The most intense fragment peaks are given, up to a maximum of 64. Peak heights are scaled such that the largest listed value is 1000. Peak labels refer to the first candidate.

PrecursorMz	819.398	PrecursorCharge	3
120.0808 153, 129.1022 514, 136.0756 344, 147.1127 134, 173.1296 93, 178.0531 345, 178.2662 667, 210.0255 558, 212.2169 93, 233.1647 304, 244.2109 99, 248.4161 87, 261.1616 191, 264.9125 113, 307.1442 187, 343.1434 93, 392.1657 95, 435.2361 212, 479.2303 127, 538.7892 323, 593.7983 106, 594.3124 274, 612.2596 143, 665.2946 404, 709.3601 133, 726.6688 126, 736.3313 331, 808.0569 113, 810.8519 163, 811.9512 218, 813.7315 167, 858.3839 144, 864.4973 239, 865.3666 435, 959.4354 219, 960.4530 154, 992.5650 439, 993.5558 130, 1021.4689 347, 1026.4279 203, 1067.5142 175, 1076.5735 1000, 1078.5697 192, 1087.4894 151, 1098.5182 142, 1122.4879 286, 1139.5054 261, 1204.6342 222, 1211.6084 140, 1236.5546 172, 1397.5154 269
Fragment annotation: 147.1127 -> y(1) +K, 307.1442 -> y(2) +C[Carbamidomethyl], 479.2303 -> y(4) +TA, 665.2946 -> y(6) +GE, 736.3313 -> y(7) +A, 865.3666 -> y(8) +E, 1021.4689 -> y(10) +GV, 1122.4879 -> y(11) +T, 1236.5546 -> y(12) +N, 1098.5182 -> y(20) 2+, 261.1616 -> b(2) +LF, 992.5650 -> b(8), 129.1022 -> y(1)-H2O, 709.3601 -> b(12)-H2O 2+, 233.1647 -> a(2), 813.7315 -> precursor-NH3 3+, 343.1434 -> int PMN, 120.0808 -> immonium F, 136.0756 -> immonium Y
Candidate sequences:
* LFNYNKVLPMNTGVEAGETAC[Carbamidomethyl]K (prob. 99%)
Modifications: carbamidomethylation on C21
Formula: C107H170N28O34S2
Calculated monoisotopic mass: 2455.1876 Da
Share of listed intensity explained: 40%
Bonds covered: 11 of 21
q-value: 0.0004
Organism: Mus musculus
Measured neutral mass: 2455.172 Da

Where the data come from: This one is from Mus musculus. 80S monosomes isolated; proteins extracted in urea buffer, trypsin digested, desalted on tC18 Sep-Pak; nanoLC (Easy-nLC 1200, PepMap C18 trap and 25 cm analytical column) coupled to Orbitrap Fusion Lumos. Sample conditions: material: kidney; time: adult; extract: 80S ribosome (monosome) proteins. enzyme=trypsin. Mass spectrometer: Orbitrap Fusion Lumos. Fragmentation method: HCD.